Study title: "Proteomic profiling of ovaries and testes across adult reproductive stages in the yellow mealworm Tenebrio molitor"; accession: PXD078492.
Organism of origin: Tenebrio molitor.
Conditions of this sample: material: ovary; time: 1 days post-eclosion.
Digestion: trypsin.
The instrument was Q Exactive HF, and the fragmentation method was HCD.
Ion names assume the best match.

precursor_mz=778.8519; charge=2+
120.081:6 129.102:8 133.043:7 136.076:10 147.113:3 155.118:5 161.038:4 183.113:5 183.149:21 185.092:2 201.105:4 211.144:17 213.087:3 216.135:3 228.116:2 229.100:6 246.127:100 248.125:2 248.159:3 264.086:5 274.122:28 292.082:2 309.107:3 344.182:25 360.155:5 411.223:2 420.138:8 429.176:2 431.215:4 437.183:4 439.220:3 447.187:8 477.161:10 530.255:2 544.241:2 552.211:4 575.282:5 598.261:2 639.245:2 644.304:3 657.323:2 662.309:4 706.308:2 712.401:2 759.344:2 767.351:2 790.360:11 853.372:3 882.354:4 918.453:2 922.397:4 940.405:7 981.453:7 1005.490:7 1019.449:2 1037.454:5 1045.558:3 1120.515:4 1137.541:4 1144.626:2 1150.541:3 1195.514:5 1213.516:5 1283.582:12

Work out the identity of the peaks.
120.081 -> F immonium | 133.043 -> a1 | 136.076 -> Y immonium | 183.149 -> internal-PI-CO | 185.092 -> internal-SP | 211.144 -> internal-PI | 213.087 -> internal-PD | 216.135 -> internal-SK | 246.127 -> a2 | 274.122 -> b2 | 344.182 -> y3 | 360.155 -> internal-PDF | 431.215 -> y4 | 437.183 -> b3 | 447.187 -> internal-PDFS | 544.241 -> internal-PDFSP | 552.211 -> b4 | 598.261 -> b10-H2O++ | 639.245 -> b5 | 657.323 -> internal-PDFSPI | 790.360 -> y7 | 918.453 -> y8 | 1005.490 -> y9 | 1120.515 -> y10 | 1195.514 -> b10-H2O | 1213.516 -> b10 | 1283.582 -> y11

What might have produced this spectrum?
C(cam)IYDSKPDFSPID (confidence 99%)

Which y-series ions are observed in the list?
y3, y4, y7, y8, y9, y10 and y11.

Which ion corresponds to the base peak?
m/z 246.127: a2, the first 2 residues (CI), charge 1+, minus CO.